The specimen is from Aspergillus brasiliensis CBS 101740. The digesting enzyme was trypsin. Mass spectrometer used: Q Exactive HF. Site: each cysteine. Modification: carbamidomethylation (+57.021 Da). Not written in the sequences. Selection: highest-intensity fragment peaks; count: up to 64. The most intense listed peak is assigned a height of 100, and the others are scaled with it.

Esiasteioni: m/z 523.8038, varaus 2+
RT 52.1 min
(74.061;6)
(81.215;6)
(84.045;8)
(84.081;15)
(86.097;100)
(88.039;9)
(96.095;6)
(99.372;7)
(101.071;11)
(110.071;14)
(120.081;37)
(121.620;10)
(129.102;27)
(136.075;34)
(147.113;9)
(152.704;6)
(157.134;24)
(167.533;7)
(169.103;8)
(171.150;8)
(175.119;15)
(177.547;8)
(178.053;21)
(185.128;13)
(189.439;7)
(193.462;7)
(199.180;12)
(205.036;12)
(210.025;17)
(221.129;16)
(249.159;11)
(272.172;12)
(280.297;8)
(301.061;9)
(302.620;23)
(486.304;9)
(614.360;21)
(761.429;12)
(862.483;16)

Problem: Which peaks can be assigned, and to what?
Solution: 175.119 [y1], 272.172 [y2], 486.304 [y4], 614.360 [y5], 761.429 [y6], 862.483 [y7], 185.128 [b2], 157.134 [a2], 74.061 [imm. T], 84.045 [imm. Q-NH3], 86.097 [imm. L/I], 101.071 [imm. Q], 120.081 [imm. F]

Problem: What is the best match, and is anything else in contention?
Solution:
* ALTFQLTPR: 99%